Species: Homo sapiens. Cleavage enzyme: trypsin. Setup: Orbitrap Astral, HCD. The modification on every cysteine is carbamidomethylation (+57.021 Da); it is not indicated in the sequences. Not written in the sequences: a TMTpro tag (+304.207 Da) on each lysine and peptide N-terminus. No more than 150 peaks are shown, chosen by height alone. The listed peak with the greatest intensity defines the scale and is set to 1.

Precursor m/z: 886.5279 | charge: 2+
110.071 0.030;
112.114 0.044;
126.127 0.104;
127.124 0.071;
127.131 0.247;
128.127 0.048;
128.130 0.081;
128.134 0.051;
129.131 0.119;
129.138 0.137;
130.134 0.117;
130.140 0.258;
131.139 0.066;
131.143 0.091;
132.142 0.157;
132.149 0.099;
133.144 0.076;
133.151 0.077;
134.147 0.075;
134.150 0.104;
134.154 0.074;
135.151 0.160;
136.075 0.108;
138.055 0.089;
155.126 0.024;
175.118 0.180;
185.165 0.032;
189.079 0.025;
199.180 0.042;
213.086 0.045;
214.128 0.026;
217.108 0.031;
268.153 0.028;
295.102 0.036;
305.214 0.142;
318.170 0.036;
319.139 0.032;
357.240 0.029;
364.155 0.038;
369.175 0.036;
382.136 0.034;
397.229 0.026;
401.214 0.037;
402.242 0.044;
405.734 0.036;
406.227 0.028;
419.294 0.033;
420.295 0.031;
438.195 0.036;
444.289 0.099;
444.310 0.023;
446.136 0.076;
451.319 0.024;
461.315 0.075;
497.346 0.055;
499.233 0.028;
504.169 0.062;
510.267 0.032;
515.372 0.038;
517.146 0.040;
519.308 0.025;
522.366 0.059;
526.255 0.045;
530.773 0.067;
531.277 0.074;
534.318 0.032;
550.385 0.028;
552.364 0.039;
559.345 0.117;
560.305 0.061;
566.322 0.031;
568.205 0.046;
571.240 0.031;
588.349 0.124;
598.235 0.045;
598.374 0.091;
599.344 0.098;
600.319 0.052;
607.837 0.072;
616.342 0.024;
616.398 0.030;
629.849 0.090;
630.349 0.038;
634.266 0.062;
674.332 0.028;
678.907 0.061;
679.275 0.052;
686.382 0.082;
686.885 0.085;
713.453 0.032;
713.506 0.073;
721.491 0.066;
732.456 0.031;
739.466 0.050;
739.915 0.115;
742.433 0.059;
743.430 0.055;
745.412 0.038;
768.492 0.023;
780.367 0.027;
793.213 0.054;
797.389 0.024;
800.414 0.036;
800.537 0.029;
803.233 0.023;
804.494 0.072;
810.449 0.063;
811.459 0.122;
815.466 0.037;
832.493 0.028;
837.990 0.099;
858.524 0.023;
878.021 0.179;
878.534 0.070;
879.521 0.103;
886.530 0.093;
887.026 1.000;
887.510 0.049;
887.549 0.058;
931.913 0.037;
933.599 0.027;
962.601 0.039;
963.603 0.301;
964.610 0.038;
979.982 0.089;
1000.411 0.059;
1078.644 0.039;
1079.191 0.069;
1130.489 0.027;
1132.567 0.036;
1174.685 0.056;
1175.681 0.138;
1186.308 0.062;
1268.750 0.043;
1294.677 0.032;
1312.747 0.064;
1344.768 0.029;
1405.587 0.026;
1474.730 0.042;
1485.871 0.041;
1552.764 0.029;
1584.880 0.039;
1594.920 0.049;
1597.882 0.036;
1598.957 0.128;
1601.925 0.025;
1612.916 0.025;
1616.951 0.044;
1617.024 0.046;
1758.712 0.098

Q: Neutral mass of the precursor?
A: The calculation (m/z − 1.00728) × 2 returns 1771.041 Da.

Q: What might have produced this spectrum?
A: RHPDYSVVLLLR [99%]

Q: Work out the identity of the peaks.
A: 110.071 -> immonium H | 126.127 -> reporter | 127.124 -> reporter | 127.131 -> reporter | 128.127 -> reporter | 128.130 -> reporter | 128.134 -> reporter | 129.131 -> reporter | 129.138 -> reporter | 130.134 -> reporter | 130.140 -> reporter | 131.139 -> reporter | 131.143 -> reporter | 132.142 -> reporter | 132.149 -> reporter | 133.144 -> reporter | 133.151 -> reporter | 134.147 -> reporter | 134.150 -> reporter | 134.154 -> reporter | 135.151 -> reporter | 136.075 -> immonium Y | 175.118 -> y1 | 305.214 -> whole tag | 461.315 -> b1 | 497.346 -> y4-17 | 530.773 -> b6^2+ | 531.277 -> b6^2+ isotope | 598.374 -> b2 | 629.849 -> b8^2+ | 630.349 -> b8^2+ isotope | 686.382 -> b9^2+ | 686.885 -> b9^2+ isotope | 810.449 -> b4 | 878.021 -> precursor-17^2+ | 886.530 -> precursor^2+ | 962.601 -> y8 | 1174.685 -> y10